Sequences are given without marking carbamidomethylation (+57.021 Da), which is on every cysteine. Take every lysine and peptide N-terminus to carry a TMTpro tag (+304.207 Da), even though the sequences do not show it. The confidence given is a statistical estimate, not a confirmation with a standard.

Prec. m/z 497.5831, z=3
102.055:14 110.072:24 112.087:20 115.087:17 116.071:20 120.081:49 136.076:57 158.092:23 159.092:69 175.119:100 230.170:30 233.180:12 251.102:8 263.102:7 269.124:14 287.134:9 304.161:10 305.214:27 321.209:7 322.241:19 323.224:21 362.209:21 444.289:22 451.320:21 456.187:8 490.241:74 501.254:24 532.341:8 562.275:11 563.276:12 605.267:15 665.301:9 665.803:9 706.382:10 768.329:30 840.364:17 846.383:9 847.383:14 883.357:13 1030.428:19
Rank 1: RFDYDWER, probability 99%
Modifications: only the fixed ones
Precursor error: +0.0 ppm
Explained intensity: 66%
Bond coverage: 7 of 7
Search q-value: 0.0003
Stretches of unproven order: none
Ions assigned:
102.055 14 imm E
110.072 24 n/a
112.087 20 imm R-NH3
115.087 17 n/a
116.071 20 n/a
120.081 49 imm F
136.076 57 imm Y
158.092 23 y1-NH3
159.092 69 imm W
175.119 100 y1
230.170 30 n/a
233.180 12 n/a
251.102 8 n/a
263.102 7 internal FD
269.124 14 n/a
287.134 9 y2-NH3
304.161 10 y2
305.214 27 tag ion
321.209 7 n/a
322.241 19 n/a
323.224 21 n/a
362.209 21 b3++
444.289 22 n/a
451.320 21 n/a
456.187 8 n/a
490.241 74 y3
501.254 24 b5++
532.341 8 n/a
562.275 11 n/a
563.276 12 n/a
605.267 15 y4
665.301 9 n/a
665.803 9 n/a
706.382 10 b3-NH3
768.329 30 y5
840.364 17 n/a
846.383 9 n/a
847.383 14 n/a
883.357 13 y6
1030.428 19 y7

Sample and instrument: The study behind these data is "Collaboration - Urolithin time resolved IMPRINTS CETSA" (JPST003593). The sample was prepared from Homo sapiens. Sample details: strain: HEK293; material: cells; fraction: 8. Proteins were digested with trypsin. The instrument was Q Exactive, and the fragmentation method was HCD.